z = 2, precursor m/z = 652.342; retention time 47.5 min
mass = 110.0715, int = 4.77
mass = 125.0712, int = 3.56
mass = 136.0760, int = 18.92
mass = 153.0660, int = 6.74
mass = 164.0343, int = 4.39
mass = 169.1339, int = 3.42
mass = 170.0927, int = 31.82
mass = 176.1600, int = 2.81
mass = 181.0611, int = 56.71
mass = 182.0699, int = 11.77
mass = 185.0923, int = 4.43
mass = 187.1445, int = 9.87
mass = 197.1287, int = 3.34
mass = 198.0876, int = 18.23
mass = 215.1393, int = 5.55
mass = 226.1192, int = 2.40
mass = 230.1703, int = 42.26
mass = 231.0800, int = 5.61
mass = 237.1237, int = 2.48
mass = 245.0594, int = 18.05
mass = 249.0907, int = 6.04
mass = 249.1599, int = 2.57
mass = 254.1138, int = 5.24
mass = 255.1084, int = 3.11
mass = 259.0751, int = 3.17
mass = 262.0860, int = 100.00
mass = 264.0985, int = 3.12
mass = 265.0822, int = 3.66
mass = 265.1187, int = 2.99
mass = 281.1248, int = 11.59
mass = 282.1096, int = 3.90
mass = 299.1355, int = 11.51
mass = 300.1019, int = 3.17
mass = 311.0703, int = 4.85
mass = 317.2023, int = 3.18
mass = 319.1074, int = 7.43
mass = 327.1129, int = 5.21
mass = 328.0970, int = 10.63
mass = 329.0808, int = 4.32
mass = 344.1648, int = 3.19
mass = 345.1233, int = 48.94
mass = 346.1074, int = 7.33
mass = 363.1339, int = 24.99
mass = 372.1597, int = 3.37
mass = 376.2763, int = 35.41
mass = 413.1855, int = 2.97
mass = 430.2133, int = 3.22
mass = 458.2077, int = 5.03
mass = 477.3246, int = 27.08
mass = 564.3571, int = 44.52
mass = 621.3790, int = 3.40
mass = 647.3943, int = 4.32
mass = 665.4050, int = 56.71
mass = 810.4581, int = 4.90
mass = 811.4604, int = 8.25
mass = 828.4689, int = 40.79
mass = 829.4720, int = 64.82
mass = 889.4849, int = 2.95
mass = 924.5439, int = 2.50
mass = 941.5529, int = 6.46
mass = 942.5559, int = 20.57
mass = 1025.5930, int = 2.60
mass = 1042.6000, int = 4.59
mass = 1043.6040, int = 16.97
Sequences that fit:
- NM[Oxidation]TLYTSTK[TMT6plex] [very high]
Elemental formula: C53[13C]4H95N12[15N]O19S
Share of listed intensity explained: 62%
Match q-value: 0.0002
From protein: LD15586p (l(2)k09913, Q7K274)
Protein's organism: Drosophila melanogaster
Order not shown by the fragments: N1-M2
Assignments:
262.0860	b2
665.4050	y4
345.1233	b3-18
564.3571	y3
230.1703	whole tag
828.4689	y5
376.2763	y1
477.3246	y2
363.1339	b3
136.0760	Y immonium
198.0876	b2-64
245.0594	b2-17
299.1355	b3-64
187.1445	int(TL-28)
346.1074	b3-17
941.5529	y6
249.0907	int(M[Oxidation]T)
231.0800	int(M[Oxidation]T-18)
215.1393	int(TL)
458.2077	b4-18
810.4581	y5-18
1042.6000	y7
647.3943	y4-18
197.1287	int(TL-18)
265.1187	int(YT)
237.1237	int(YT-28)

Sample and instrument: The sample was sourced from Drosophila melanogaster. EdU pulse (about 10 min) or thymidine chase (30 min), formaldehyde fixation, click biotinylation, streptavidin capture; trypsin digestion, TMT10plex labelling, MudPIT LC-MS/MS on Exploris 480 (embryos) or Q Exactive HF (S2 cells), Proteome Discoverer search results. Sample conditions: extract: iPOND streptavidin pull-down of EdU-labelled nascent chromatin; multiplexed conditions: EdU pulse and thymidine chase replicates. The digest was prepared with trypsin. Fragmented using HCD.